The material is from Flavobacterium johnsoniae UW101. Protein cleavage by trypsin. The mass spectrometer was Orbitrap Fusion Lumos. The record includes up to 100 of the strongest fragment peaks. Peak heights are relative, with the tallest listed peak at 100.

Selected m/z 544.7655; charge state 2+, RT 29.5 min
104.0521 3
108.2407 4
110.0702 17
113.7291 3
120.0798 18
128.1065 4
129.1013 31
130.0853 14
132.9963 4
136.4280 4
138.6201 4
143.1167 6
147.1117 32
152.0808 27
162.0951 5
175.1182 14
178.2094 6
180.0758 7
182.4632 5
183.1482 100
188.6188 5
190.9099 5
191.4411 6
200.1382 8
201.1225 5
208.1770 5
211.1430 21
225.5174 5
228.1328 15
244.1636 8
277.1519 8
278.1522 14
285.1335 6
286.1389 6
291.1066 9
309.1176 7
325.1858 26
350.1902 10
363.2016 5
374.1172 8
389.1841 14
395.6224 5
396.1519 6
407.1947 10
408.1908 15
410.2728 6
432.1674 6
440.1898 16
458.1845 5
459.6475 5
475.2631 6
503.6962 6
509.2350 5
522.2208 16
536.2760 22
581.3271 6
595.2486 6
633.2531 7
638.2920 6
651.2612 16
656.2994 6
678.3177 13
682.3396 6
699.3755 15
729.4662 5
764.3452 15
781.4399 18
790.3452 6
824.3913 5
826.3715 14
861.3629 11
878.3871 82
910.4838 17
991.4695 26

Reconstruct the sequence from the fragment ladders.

With m/z 544.7655 and charge 2+, the precursor has a neutral mass of 1087.516 Da.

y ions, from the C-terminus, starting at water plus a proton (19.018):
y1 147.1117: +128.0939 = K
y2 278.1522: +131.0405 = M
y3 407.1947: +129.0425 = E
y4 522.2208: +115.0261 = D
y5 651.2612: +129.0404 = E
y6 764.3452: +113.0840 = L/I
y7 878.3871: +114.0419 = N
y8 991.4695: +113.0824 = L/I
Between the last y ion and the whole peptide (MH+): 97.05 = P

b ions in order from the N-terminus, measured from a proton (1.007):
b2 211.1430: +210.1357 = a mass that would fit L/I + P
b3 325.1858: +114.0428 = N
b(n) 682.3396: +357.1538 = a gap, not read here
Gap from the last b ion to MH+ - H2O: 388.17 = a gap, not read here

Sequence matched: PINIEDEMK (theoretical mass 1087.522 Da). The steps do not tell L from I, so the letters chosen there are not shown by the ladders.

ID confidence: 0.99
Explained peaks:
imm. M 104.0521
y1-H2O 129.1013
y1-NH3 130.0853
y1 147.1117
a2 183.1482
internal IN-CO 200.1382
b2 211.1430
internal IN 228.1328
y2 278.1522
b3 325.1858
internal EDE 374.1172
y3-H2O 389.1841
y3 407.1947
y4 522.2208
y5-H2O 633.2531
y5 651.2612
b6 682.3396
y6 764.3452
y7-NH3 861.3629
y7 878.3871
y8 991.4695